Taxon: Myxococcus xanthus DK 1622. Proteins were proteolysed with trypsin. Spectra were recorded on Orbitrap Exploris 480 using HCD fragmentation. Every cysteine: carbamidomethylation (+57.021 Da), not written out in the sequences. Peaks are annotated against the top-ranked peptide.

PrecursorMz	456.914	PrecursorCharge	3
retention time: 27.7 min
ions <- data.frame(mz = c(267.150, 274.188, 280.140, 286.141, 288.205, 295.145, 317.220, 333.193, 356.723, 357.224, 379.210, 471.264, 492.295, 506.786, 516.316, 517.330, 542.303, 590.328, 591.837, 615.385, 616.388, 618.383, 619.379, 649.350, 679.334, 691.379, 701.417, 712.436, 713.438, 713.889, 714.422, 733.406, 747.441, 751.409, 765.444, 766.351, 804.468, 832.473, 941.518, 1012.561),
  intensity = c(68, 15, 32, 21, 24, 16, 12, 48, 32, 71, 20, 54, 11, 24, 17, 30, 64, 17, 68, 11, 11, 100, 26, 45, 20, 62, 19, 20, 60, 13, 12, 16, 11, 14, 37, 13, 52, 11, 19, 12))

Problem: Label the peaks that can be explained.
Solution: 333.193: y2, 590.328: y5, 691.379: y6, 804.468: y7, 941.518: y8, 471.264: y8(2+), 1012.561: y9, 506.786: y9(2+), 542.303: y10(2+), 591.837: y11(2+), 649.350: y12(2+), 286.141: b3, 280.140: internal AAH, 379.210: internal VAAH

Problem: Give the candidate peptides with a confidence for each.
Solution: ADVAAHITGTVWK - 99%

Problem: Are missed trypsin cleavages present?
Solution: No missed sites.

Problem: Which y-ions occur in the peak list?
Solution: y2, y5, y6, y7, y8, y9, y10, y11 and y12.

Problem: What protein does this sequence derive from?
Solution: Biotin/lipoic acid binding domain protein (MXAN_5594, Q1D0U0), residues 2 to 14.